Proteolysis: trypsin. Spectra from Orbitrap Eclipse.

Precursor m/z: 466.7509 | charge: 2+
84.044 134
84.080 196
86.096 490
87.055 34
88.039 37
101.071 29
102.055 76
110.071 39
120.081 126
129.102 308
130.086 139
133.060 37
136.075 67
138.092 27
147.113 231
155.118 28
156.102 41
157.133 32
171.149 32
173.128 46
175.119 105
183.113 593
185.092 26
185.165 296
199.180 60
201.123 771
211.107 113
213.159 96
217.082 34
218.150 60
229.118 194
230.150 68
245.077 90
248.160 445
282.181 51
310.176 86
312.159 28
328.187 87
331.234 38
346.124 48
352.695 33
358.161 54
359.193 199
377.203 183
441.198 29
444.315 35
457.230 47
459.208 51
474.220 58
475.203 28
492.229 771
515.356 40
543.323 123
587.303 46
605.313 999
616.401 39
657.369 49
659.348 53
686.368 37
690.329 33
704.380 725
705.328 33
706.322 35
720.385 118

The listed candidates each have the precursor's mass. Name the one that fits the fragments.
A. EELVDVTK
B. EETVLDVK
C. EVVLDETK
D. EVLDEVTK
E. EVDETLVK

C, EVVLDETK.

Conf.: 0.99
Fragment ions:
m/z 84.044: imm(E-H2O)
m/z 84.080: imm(K-NH3)
m/z 86.096: imm(L/I)
m/z 88.039: imm(D)
m/z 102.055: a1
m/z 129.102: y1-H2O
m/z 130.086: y1-NH3
m/z 147.113: y1
m/z 185.165: internal-VL-CO
m/z 201.123: a2
m/z 211.107: b2-H2O
m/z 213.159: internal-VL
m/z 217.082: internal-DE-CO
m/z 229.118: b2
m/z 230.150: y2-H2O
m/z 245.077: internal-DE
m/z 248.160: y2
m/z 310.176: b3-H2O
m/z 328.187: b3
m/z 346.124: internal-DET
m/z 352.695: y6++
m/z 358.161: internal-LDE
m/z 359.193: y3-H2O
m/z 377.203: y3
m/z 457.230: internal-VLDE
m/z 459.208: internal-LDET
m/z 474.220: y4-H2O
m/z 475.203: y4-NH3
m/z 492.229: y4
m/z 587.303: y5-H2O
m/z 605.313: y5
m/z 686.368: y6-H2O
m/z 704.380: y6